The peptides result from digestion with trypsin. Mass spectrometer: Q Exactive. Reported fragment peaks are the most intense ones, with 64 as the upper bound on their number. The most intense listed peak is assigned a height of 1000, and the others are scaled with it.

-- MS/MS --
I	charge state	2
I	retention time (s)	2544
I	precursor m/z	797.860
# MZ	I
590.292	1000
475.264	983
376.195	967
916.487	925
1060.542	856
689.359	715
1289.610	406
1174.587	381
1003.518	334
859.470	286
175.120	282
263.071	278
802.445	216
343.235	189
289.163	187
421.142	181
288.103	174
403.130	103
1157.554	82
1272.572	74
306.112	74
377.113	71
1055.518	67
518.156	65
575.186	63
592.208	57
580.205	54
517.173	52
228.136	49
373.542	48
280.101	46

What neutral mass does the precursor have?
Result 1593.705 Da; calc: (m/z − 1.00728) × 2.

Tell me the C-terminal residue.
Arginine [R].

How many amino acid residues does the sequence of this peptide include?
16 residues long.

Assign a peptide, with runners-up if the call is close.
1. GTM(ox)DNGSGGIVDVSNR	firm, 99%

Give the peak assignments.
175.120 = y1; 228.136 = int. GGI; 263.071 = int. M(ox)D; 288.103 = b3-H2O; 289.163 = y2; 306.112 = b3; 376.195 = y3; 377.113 = int. M(ox)DN; 403.130 = b4-H2O; 421.142 = b4; 475.264 = y4; 517.173 = b5-H2O; 518.156 = b5-NH3; 590.292 = y5; 592.208 = b6; 689.359 = y6; 802.445 = y7; 859.470 = y8; 916.487 = y9; 1003.518 = y10; 1060.542 = y11; 1157.554 = y12-NH3; 1174.587 = y12; 1289.610 = y13

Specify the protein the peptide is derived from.
Uncharacterized protein (THAPSDRAFT_25838, B8CG95, Thalassiosira pseudonana), residues 339 to 354.

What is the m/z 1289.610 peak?
You are looking at y13 at m/z 1289.610, which corresponds to the last 13 residues (DNGSGGIVDVSNR), charge 1+.

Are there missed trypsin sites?
No, none.

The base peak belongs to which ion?
m/z 590.292 represents y5, namely the last 5 residues (DVSNR), charge 1+.